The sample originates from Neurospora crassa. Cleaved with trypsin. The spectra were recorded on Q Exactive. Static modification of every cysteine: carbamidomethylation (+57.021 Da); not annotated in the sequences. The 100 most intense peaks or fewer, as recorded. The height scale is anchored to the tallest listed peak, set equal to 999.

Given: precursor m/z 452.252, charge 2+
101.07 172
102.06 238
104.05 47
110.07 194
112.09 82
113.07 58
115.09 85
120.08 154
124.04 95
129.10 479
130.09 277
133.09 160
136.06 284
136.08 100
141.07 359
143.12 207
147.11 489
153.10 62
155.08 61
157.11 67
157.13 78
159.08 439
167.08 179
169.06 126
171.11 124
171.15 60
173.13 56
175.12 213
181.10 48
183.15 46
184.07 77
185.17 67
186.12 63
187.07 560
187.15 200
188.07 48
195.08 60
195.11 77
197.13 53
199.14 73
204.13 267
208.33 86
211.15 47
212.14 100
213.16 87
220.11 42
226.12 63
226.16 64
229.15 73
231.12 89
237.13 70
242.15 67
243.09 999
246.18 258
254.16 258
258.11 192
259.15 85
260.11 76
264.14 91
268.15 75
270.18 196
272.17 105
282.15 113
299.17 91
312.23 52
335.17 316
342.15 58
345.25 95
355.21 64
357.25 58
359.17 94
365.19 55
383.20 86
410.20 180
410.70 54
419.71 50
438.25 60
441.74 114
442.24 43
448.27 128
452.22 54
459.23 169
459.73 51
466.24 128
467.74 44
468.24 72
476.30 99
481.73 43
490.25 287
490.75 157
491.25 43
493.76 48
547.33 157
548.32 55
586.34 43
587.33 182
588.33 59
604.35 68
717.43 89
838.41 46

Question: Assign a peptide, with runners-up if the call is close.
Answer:
1. GEAVVLMGK [0.98]

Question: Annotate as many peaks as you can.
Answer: 147.11 -> y1; 204.13 -> y2; 335.17 -> y3; 547.33 -> y5; 717.43 -> y7; 187.07 -> b2; 258.11 -> b3; 129.10 -> y1-H2O; 130.09 -> y1-NH3; 186.12 -> y2-H2O; 169.06 -> b2-H2O; 159.08 -> a2; 270.18 -> internal AVV; 312.23 -> internal VVL; 102.06 -> immonium E; 104.05 -> immonium M; 188.07 -> b2 isotope

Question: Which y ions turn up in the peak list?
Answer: y1, y2, y3, y5 and y7.

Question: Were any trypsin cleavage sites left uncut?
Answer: Zero missed sites.

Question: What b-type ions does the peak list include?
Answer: b2 and b3.

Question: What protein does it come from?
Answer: Large ribosomal subunit protein uL10 (p0, Q96TJ5), residues 47 to 55.